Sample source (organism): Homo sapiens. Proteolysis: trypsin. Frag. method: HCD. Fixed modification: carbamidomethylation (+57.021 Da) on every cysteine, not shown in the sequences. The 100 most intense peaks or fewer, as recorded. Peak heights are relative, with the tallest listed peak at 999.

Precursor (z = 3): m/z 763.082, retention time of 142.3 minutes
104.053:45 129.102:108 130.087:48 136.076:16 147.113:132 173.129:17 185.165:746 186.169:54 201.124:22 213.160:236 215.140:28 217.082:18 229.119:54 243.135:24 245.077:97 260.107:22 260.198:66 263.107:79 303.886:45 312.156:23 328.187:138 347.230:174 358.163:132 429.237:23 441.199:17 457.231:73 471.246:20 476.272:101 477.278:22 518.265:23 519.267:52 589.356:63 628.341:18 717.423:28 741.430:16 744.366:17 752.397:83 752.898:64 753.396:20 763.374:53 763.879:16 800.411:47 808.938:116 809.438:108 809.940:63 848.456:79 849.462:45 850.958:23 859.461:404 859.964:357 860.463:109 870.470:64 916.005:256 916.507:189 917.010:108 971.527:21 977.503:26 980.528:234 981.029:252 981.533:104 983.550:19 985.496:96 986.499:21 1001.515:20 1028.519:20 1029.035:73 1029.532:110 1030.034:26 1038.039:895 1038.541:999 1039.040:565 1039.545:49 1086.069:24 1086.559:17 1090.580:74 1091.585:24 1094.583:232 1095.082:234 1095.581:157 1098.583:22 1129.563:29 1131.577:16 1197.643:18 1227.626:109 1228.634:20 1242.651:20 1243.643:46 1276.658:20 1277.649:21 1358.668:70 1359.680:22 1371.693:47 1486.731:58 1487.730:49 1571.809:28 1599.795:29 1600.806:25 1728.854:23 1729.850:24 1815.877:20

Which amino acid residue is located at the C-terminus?
K (lysine).

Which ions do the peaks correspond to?
y1 147.11, y2 260.20, y3 347.23, y4 476.27, y5 589.36, y7 848.46, y8 977.50, y9 1090.58, y11 1276.66, y13++ 752.40, y14++ 808.94, y15++ 859.46, y16++ 916.01, y17++ 980.53, y18++ 1038.04, y19++ 1094.58, b2 213.16, b3 328.19, b4 457.23, b11 1197.64, y1-H2O 129.10, y1-NH3 130.09, y15-NH3++ 850.96, y17-H2O++ 971.53, y18-H2O++ 1029.04, y18-NH3++ 1029.53, y19-NH3++ 1086.07, a2 185.17, a4 429.24, int. SL-CO 173.13, int. SL 201.12, int. LT 215.14, int. ES 217.08, int. LD 229.12, int. EL 243.14, int. DE 245.08, int. MQ 260.11, int. LDE 358.16, int. LDEL 471.25, immonium M 104.05, a2 iso1 186.17, y4 iso1 477.28, y13++ iso1 752.90, y13++ iso2 753.40, y14++ iso1 809.44, y14++ iso2 809.94, y7 iso1 849.46, y15++ iso1 859.96, y15++ iso2 860.46, y16++ iso1 916.51, y16++ iso2 917.01, y17++ iso1 981.03, y17++ iso2 981.53, y18-NH3++ iso1 1030.03, y18++ iso1 1038.54, y18++ iso2 1039.04, y18++ iso3 1039.55, y9 iso1 1091.59, y19++ iso1 1095.08, y19++ iso2 1095.58

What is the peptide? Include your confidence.
VLDELTLARADLEMQIESLK
P(correct): 99%